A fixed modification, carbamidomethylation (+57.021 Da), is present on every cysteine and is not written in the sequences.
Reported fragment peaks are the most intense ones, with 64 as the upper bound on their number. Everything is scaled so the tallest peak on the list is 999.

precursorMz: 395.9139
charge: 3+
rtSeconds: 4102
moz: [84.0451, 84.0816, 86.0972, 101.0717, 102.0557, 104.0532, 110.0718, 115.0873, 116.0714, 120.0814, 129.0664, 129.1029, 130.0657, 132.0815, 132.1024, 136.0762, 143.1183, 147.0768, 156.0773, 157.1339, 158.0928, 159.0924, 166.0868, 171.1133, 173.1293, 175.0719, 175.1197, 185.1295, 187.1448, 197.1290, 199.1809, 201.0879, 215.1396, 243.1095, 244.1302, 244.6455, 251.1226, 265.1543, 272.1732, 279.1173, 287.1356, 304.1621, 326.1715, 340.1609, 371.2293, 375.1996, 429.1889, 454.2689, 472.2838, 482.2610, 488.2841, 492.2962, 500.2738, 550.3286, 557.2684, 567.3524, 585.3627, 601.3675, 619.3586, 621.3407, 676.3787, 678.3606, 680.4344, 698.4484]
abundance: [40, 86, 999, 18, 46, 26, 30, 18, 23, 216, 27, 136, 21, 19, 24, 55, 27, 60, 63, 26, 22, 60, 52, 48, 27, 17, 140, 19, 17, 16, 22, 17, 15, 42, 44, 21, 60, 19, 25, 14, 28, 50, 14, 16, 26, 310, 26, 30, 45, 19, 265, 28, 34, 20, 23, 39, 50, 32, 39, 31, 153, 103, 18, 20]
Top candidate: unknown
Precursor neutral mass: 1184.720 Da

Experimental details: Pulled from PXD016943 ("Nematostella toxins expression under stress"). The sample was sourced from Nematostella vectensis. Three female polyps per tube frozen in liquid nitrogen, lysed in 8 M urea/400 mM ammonium bicarbonate, centrifuged, BCA assay; 10 µg protein analysed by LC-MS/MS on Q Exactive Plus, label-free quantification, technical triplicates. Recorded for this sample: material: whole polyps (3 females pooled); strain: North Carolina population; treatment: control (20 °C, normal conditions). The digestion used trypsin. Precursor fragmentation: HCD.